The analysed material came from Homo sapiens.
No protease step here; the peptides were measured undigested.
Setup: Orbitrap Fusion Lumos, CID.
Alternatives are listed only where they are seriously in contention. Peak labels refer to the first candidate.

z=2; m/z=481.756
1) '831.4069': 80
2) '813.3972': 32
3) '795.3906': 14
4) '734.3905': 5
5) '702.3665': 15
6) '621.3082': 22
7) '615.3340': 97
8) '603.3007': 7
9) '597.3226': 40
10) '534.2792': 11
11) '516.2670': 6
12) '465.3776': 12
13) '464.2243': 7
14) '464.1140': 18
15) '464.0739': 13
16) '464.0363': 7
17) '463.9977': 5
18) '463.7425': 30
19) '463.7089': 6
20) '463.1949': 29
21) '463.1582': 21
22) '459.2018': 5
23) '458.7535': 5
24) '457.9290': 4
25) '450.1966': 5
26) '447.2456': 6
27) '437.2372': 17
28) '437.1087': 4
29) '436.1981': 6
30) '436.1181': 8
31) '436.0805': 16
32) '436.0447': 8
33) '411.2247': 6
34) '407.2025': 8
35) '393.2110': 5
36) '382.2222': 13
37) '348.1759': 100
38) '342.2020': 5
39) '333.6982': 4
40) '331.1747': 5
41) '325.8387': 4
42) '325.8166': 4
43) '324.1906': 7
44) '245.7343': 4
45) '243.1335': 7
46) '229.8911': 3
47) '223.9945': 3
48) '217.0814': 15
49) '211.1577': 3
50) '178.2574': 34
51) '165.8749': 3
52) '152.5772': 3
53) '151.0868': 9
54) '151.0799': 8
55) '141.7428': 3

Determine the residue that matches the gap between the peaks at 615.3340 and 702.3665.
Gap of 87.0325 observed, consistent with residue mass 87.0320 for serine (S).

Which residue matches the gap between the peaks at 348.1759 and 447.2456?
The observed gap, 99.0697, agrees with the residue mass of valine (V), 99.0684.

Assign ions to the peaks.
y(3) (348.18), y(4) (447.25), y(5) (534.28), y(6) (621.31), y(7) (734.39), b(3) (342.20), b(5) (516.27), b(6) (615.33), b(7) (702.37), b(8) (831.41), y(2)-18 (243.13), y(6)-18 (603.30), b(3)-18 (324.19), b(4)-18 (411.22), b(6)-18 (597.32), b(8)-18 (813.40), SE internal (217.08)

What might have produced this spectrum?
EVISSVSEL 0.99

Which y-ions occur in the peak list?
y3, y4, y5, y6 and y7.

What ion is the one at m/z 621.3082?
The peak at m/z 621.3082 is assigned to y(6), which represents the last 6 residues (SSVSEL), charge 1+.